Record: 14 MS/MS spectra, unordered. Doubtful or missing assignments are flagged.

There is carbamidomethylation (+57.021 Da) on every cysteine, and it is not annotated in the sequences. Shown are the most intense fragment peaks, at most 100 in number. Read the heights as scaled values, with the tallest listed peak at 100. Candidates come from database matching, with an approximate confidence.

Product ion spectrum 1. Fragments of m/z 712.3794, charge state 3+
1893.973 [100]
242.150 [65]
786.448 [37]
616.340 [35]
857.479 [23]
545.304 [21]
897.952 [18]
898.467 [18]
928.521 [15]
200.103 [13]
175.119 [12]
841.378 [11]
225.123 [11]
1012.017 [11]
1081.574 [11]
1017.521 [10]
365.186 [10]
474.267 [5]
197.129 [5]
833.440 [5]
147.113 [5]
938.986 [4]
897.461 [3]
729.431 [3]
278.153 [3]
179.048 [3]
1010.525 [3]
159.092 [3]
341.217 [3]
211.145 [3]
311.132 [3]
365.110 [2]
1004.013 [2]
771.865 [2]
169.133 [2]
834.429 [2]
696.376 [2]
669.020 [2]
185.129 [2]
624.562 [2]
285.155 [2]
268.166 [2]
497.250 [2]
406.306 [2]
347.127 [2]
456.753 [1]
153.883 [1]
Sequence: LQVEQAIRDKIAEFESMK
Confidence: 90%
Also possible: n/a
PTMs: none | Share of listed intensity explained: 50% | Residues whose order the peaks leave open: L1-Q2, Q5-I11, A12-E15
Assigned peaks: 147.11: y1, 278.15: y2, 365.19: y3, 841.38: y7, 833.44: y14²⁺, 897.95: y15²⁺, 1893.97: y16, 242.15: b2, 341.22: b3, 938.99: y16-NH3²⁺, 225.12: b2-NH3, 185.13: internal AI, 200.10: internal QA

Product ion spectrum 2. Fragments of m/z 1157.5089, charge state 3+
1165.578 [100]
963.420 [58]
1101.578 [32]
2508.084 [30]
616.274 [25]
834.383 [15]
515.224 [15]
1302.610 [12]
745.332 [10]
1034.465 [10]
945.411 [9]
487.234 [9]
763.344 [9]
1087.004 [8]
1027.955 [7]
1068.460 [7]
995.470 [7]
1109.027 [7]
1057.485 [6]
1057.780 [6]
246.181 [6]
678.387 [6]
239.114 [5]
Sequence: TFEHTFAEPGSYDYYCSLHPWM[Oxidation]TGTVMVK
Confidence: 55%
Also possible: TFEHTFAEPGSYDYYCSLHPWMTGTVM[Oxidation]VK, 35%
Assigned peaks for the leading candidate: 246.18: y2, 1165.58: y10, 1302.61: y11, 2508.08: y21, 515.22: b4, 616.27: b5, 763.34: b6, 834.38: b7, 963.42: b8, 1101.58: y10-CH4SO, 745.33: b6-H2O, 945.41: b8-H2O, 487.23: a4, 239.11: internal HT

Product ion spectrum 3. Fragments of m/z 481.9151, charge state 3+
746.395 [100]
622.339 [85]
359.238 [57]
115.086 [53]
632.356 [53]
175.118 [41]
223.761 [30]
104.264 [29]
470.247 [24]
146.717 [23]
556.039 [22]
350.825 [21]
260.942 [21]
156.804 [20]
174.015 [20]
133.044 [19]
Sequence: AAGRNPMNCILAR
Confidence: 90%
Also possible: n/a
PTMs: only the fixed ones | Share of listed intensity explained: 56% | Residues whose order the peaks leave open: A1-N5, P6-M7, C9-I10, L11-A12
Assigned peaks: 175.12: y1, 359.24: y3, 632.36: y5, 746.40: y6, 470.25: b5, 115.09: a2, 133.04: immonium C(cam)

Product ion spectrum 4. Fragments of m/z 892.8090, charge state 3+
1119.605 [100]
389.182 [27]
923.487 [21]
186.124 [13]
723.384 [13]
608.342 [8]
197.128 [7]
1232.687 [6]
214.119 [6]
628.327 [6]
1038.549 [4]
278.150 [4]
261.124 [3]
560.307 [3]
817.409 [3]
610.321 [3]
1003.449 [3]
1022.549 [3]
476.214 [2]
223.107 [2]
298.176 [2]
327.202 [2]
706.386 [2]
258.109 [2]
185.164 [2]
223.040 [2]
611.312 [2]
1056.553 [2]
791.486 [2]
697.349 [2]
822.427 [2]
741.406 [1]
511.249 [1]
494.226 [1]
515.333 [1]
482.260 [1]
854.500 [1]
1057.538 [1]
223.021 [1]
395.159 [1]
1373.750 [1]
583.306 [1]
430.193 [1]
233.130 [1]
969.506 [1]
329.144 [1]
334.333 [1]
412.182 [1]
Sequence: QEATVVLLDSPYQIPVTVDANYLK
Confidence: 99%
Also possible: n/a
PTMs: none | Share of listed intensity explained: 77% | Residues whose order the peaks leave open: Q1-E2, P11-Q13, V18-D19, A20-K24
Assigned peaks: 608.34: y5, 822.43: y7, 923.49: y8, 1022.55: y9, 1119.61: y10, 560.31: y10²⁺, 1232.69: y11, 258.11: b2, 329.14: b3, 430.19: b4, 628.33: b6, 741.41: b7, 854.50: b8, 969.51: b9, 1056.55: b10, 412.18: b4-H2O, 511.25: b5-H2O, 610.32: b6-H2O, 611.31: b6-NH3, 1038.55: b10-H2O, 197.13: internal PV, 233.13: internal PY-CO, 261.12: internal PY, 298.18: internal PVT, 389.18: internal PYQ, 476.21: internal SPYQ, 583.31: internal PVTVDA

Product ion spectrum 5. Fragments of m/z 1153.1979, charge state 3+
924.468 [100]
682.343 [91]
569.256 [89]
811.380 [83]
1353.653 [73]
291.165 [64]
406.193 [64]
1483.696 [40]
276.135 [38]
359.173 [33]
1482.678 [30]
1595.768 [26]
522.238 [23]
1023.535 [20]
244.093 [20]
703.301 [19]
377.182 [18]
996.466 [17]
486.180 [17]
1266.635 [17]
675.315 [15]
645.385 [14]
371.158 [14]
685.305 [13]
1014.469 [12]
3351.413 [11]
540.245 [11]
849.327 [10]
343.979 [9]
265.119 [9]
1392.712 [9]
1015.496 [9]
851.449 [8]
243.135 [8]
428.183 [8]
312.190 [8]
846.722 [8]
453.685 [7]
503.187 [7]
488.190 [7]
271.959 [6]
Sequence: FQTYYPITPASDDSEFLESNEVLELYDSGK
Confidence: 99%
Also possible: n/a
PTMs: none | Share of listed intensity explained: 85% | Residues whose order the peaks leave open: F1-Q2, P6-F16, N20-E21, S28-K30
Assigned peaks: 291.17: y3, 406.19: y4, 569.26: y5, 682.34: y6, 811.38: y7, 924.47: y8, 1023.54: y9, 1266.64: y11, 1353.65: y12, 1482.68: y13, 1595.77: y14, 276.14: b2, 377.18: b3, 540.25: b4, 703.30: b5, 359.17: b3-H2O, 522.24: b4-H2O, 685.31: b5-H2O, 996.47: b8-H2O, 675.32: a5, 243.14: internal LE, 244.09: internal NE, 265.12: internal TY, 312.19: internal PIT, 371.16: internal PASD, 428.18: internal TYY, 486.18: internal PASDD

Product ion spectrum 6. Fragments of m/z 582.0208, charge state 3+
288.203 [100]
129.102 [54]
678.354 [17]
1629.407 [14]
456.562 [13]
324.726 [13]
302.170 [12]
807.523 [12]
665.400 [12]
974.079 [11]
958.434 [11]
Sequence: TSIIKGKKPLFAGDIR
Confidence: 90%
Also possible: n/a
PTMs: none | Share of listed intensity explained: 52% | Residues whose order the peaks leave open: T1-I3, K5-L10, F11-D14, I15-R16
Assigned peaks: 288.20: y2, 678.35: y6, 665.40: y12²⁺, 302.17: b3

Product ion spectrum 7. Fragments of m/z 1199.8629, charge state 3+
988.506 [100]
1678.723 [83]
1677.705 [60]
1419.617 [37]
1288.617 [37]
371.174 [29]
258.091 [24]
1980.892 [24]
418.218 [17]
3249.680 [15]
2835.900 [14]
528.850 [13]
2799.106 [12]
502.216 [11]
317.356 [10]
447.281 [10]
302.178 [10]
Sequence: MAVEESLHASVECYAPCLMMGNEPLCSLGWR
Confidence: 60%
Also possible: n/a
Assigned peaks: 418.22: y3, 988.51: y8, 1288.62: y11, 1419.62: y24²⁺, 1677.71: b15, 258.09: internal PC, 371.17: internal PCL, 502.22: internal PCLM, 1678.72: b15 13C

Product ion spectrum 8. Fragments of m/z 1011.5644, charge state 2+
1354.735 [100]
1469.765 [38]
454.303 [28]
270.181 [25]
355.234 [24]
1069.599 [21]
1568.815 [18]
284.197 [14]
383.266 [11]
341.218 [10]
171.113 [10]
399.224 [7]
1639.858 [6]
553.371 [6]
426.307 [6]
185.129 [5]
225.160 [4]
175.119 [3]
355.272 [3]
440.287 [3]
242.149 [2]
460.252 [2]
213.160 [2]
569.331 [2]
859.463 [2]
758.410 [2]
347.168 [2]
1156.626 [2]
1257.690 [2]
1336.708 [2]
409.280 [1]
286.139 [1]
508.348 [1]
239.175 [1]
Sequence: VAVLAVDPTSPITGGAILGDR
Confidence: 99%
Also possible: n/a
PTMs: none | Share of listed intensity explained: 93% | Residues whose order the peaks leave open: V1-A2, P11-I12, G14-I17, G19-D20
Assigned peaks: 175.12: y1, 347.17: y3, 460.25: y4, 758.41: y8, 859.46: y9, 1069.60: y11, 1156.63: y12, 1257.69: y13, 1354.74: y14, 1469.77: y15, 1568.82: y16, 1639.86: y17, 171.11: b2, 270.18: b3, 383.27: b4, 454.30: b5, 553.37: b6, 355.27: a4, 426.31: a5, 185.13: internal LA, 213.16: internal VL, 242.15: internal GAI, 284.20: internal AVL, 286.14: internal AVD, 355.23: internal AVLA, 399.22: internal LAVD

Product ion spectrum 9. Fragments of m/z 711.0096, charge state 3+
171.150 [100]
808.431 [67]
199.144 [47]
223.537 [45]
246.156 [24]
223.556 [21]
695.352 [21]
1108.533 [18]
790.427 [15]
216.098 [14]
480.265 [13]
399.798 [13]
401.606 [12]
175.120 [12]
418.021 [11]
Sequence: VVYDSQMTVDNALTNFWK
Confidence: 90%
Also possible: n/a
PTMs: none | Share of listed intensity explained: 68% | Residues whose order the peaks leave open: Y3-V9, D10-A12, T14-N15, F16-K18
Assigned peaks: 480.27: y3, 695.35: y5, 808.43: y6, 1108.53: y9, 199.14: b2, 790.43: y6-H2O, 171.15: a2, 216.10: internal SQ

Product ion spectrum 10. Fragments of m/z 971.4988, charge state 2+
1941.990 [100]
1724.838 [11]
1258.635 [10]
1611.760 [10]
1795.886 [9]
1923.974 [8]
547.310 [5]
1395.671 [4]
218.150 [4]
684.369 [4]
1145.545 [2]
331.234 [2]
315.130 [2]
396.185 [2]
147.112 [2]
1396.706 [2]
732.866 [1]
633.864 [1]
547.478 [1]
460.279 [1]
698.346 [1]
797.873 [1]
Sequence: SGSTVEDLAREIHSELAK
Confidence: 90%
Also possible: n/a
PTMs: none | Share of listed intensity explained: 91% | Residues whose order the peaks leave open: S1-D7, L8-E11
Assigned peaks: 147.11: y1, 218.15: y2, 331.23: y3, 460.28: y4, 547.31: y5, 684.37: y6, 633.86: y11²⁺, 1145.55: b11, 1258.64: b12, 698.35: b13²⁺, 1611.76: b15, 1724.84: b16, 1795.89: b17, 315.13: b4-H2O, 732.87: b14-H2O²⁺, 797.87: b15-NH3²⁺, 1941.99: precursor

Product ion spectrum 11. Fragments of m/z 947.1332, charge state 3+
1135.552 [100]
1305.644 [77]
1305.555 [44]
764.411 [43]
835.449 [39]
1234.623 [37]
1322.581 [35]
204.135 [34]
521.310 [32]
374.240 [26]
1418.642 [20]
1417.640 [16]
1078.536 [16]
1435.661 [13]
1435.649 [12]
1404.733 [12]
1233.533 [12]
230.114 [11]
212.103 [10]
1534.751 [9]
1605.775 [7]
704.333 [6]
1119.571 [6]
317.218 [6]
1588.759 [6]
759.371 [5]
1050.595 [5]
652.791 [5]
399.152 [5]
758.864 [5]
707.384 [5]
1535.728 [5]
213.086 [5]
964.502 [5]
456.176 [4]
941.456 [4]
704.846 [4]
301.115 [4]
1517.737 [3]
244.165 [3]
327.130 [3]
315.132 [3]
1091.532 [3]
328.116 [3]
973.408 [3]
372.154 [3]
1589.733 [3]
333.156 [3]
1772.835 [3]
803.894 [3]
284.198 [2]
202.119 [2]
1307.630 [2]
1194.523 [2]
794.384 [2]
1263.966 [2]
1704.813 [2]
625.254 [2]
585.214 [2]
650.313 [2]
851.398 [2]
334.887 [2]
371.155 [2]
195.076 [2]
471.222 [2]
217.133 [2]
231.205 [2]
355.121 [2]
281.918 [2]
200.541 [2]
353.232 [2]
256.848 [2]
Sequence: QTDAGEMTRFNALVAVGNEAGWFGIGK
Confidence: 99%
Also possible: n/a
PTMs: none | Share of listed intensity explained: 89% | Residues whose order the peaks leave open: Q1-T2, D3-E6, M7-A12, G26-K27
Assigned peaks: 204.14: y2, 317.22: y3, 374.24: y4, 521.31: y5, 707.38: y6, 764.41: y7, 835.45: y8, 964.50: y9, 1078.54: y10, 1135.55: y11, 1234.62: y12, 1305.64: y13, 1404.73: y14, 1119.57: y21²⁺, 230.11: b2, 1322.58: b12, 1435.66: b13, 1534.75: b14, 1605.78: b15, 1704.81: b16, 212.10: b2-H2O, 213.09: b2-NH3, 327.13: b3-H2O, 328.12: b3-NH3, 399.15: b4-NH3, 456.18: b5-NH3, 585.21: b6-NH3, 973.41: b9-NH3, 1233.53: b11-H2O, 1305.56: b12-NH3, 652.79: b12-H2O²⁺, 1417.64: b13-H2O, 1418.64: b13-NH3, 758.86: b14-H2O²⁺, 1588.76: b15-NH3, 794.38: b15-H2O²⁺, 202.12: a2, 941.46: precursor-NH3³⁺, 284.20: internal ALV, 301.12: internal GNE, 315.13: internal NEA, 333.16: internal FNA, 372.15: internal GNEA, 759.37: b14-H2O²⁺ 13C

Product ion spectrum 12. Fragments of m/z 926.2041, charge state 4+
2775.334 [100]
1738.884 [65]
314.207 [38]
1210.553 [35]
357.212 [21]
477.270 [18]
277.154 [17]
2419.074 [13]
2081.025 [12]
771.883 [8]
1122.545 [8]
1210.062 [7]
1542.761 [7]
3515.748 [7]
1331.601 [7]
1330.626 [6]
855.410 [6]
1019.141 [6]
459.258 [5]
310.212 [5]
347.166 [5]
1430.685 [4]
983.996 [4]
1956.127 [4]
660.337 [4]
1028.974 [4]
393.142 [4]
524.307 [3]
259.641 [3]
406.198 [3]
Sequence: SILYIEVSYDSTSYNDLPVLVDESQEMKQHAK
Confidence: 90%
Also possible: n/a
PTMs: none | Share of listed intensity explained: 43% | Residues whose order the peaks leave open: S1-L3, I5-S13, D16-L17, P18-V19, L20-V21, D22-K32
Assigned peaks: 1330.63: y11, 1542.76: y13, 771.88: y13²⁺, 1738.88: y15, 984.00: y17²⁺, 2081.03: y18, 1122.55: y19²⁺, 314.21: b3, 477.27: b4, 459.26: b4-H2O, 310.21: internal LPV, 393.14: internal YND, 406.20: internal YIE, 524.31: internal PVLVD

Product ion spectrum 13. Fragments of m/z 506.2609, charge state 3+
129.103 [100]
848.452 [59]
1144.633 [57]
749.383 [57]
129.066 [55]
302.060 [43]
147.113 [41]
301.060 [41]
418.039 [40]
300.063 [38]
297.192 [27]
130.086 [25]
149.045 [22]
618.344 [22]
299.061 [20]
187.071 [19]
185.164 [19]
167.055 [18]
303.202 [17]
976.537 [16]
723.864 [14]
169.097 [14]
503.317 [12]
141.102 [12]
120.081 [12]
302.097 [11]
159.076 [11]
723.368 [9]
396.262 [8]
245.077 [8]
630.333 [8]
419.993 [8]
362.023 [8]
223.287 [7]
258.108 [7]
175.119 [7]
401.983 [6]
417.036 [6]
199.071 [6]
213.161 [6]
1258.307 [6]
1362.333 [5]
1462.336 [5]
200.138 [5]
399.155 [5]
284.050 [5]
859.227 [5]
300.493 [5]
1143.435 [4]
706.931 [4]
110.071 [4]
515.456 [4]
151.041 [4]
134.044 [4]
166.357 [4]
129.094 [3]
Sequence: AGEDPAKVMDSLGVK
Confidence: 99%
Also possible: n/a
PTMs: none | Share of listed intensity explained: 55% | Residues whose order the peaks leave open: P5-A6, S11-L12, G13-V14
Assigned peaks: 147.11: y1, 303.20: y3, 503.32: y5, 618.34: y6, 749.38: y7, 848.45: y8, 976.54: y9, 1144.63: y11, 630.33: y12²⁺, 723.37: y14²⁺, 129.07: b2, 258.11: b3, 129.10: y1-H2O, 130.09: y1-NH3, 297.19: internal PAK, 302.10: internal GED, 396.26: internal PAKV, 723.86: y14²⁺ 13C

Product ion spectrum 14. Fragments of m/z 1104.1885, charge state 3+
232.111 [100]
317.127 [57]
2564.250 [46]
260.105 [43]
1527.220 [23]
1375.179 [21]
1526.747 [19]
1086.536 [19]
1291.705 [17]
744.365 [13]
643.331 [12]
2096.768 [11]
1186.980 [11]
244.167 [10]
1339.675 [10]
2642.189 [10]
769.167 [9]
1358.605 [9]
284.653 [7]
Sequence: CVGMDALNSLYSTTYEVDQKYKTPYHAR
Confidence: 60%
Also possible: n/a
Assigned peaks: 643.33: y5, 744.37: y6, 1291.71: y10, 2564.25: y21, 260.11: b2, 317.13: b3, 232.11: a2

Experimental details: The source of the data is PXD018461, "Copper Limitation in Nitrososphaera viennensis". Sample origin: Nitrososphaera viennensis EN76. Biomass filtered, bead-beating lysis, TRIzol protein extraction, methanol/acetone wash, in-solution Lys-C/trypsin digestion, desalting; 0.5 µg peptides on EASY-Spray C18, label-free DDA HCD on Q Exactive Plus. Cleavage enzyme: trypsin. Mass spectrometer: Q Exactive Plus. Where isotope peaks gave a fragment's charge, it was converted to its singly charged m/z.